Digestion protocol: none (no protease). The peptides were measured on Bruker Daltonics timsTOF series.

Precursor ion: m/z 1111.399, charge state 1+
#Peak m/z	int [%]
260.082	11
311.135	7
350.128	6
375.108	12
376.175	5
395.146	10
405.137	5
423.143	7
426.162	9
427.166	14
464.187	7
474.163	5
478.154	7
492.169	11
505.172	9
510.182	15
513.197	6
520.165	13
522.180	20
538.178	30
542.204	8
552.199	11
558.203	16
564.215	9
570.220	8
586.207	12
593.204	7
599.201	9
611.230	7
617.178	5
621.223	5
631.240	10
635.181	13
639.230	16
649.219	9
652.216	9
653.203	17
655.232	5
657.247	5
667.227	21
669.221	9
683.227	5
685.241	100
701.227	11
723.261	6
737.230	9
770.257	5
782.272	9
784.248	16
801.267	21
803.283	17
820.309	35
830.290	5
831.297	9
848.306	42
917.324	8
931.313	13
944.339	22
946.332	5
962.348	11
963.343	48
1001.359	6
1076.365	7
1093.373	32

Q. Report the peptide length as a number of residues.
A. It has 9 residues.

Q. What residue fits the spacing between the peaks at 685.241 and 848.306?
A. The spacing comes out at 163.065. That corresponds to tyrosine (Y), residue mass 163.063.

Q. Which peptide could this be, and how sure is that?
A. {"YFDSGDYNM": 0.99}

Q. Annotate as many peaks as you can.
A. 685.24 -> b6, 848.31 -> b7, 820.31 -> a7, 1093.37 -> precursor-H2O, 944.34 -> b8-H2O, 667.23 -> b6-H2O, 801.27 -> y7, 784.25 -> y7-NH3, 427.17 -> y3, 931.31 -> y8-NH3, 375.11 -> int(DSGD), 962.35 -> b8, 552.20 -> b5-H2O, 260.08 -> int(DSG), 669.22 -> y6-NH3, 426.16 -> b3, 599.20 -> y5, 570.22 -> b5, 542.20 -> y4, 423.14 -> int(SGDY), 311.14 -> b2, 513.20 -> b4, 350.13 -> int(FDS), 830.29 -> b7-H2O, 657.25 -> a6